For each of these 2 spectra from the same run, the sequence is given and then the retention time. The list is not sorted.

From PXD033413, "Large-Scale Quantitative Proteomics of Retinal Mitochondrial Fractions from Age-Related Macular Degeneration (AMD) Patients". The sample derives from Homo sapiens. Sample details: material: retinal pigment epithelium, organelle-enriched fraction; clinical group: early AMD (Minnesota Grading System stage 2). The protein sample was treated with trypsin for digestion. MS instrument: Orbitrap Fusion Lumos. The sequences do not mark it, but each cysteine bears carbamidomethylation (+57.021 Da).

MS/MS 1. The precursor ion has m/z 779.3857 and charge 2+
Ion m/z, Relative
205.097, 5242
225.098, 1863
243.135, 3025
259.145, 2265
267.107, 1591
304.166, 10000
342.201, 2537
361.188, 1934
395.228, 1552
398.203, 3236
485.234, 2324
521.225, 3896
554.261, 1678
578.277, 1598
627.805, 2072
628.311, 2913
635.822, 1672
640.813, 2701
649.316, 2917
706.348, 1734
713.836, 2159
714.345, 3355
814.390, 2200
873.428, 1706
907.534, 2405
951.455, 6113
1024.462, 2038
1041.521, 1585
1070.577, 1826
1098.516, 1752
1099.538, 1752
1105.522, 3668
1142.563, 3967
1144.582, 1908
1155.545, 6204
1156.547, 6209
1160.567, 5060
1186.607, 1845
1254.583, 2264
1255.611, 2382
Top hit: FGVVGFHESLSHEL, confident
Marked peaks: 398.203 is y3, 485.234 is y4, 814.390 is y7, 951.455 is y8, 1098.516 is y9, 1155.545 is y10, 578.277 is y10^2, 627.805 is y11^2, 205.097 is b2, 304.166 is b3, 873.428 is b8, 1160.567 is b11, 649.316 is b12^2, 713.836 is b13^2, 243.135 is y2-18, 1142.563 is b11-18, 225.098 is int SH, 267.107 is int HE, 628.311 is y11^2 M+1, 1156.547 is y10 M+1
Eluted at 83.5 min

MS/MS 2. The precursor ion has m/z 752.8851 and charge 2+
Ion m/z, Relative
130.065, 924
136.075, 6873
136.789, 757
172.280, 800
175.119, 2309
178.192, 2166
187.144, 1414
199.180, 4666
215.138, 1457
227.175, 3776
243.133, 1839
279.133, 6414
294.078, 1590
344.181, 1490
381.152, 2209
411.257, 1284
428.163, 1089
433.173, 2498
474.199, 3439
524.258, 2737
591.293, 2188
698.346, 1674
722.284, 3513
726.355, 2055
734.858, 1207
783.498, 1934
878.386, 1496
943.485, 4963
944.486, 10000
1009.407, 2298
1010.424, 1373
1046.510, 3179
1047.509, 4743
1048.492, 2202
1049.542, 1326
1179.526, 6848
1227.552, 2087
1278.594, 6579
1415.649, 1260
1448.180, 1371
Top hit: LIVGLMRPPAYCD, confident
Marked peaks: 294.078 is y2, 722.284 is y6, 878.386 is y7, 1009.407 is y8, 1179.526 is y10, 1278.594 is y11, 227.175 is b2, 783.498 is b7, 199.180 is a2, 136.075 is imm Y
Eluted at 98.2 min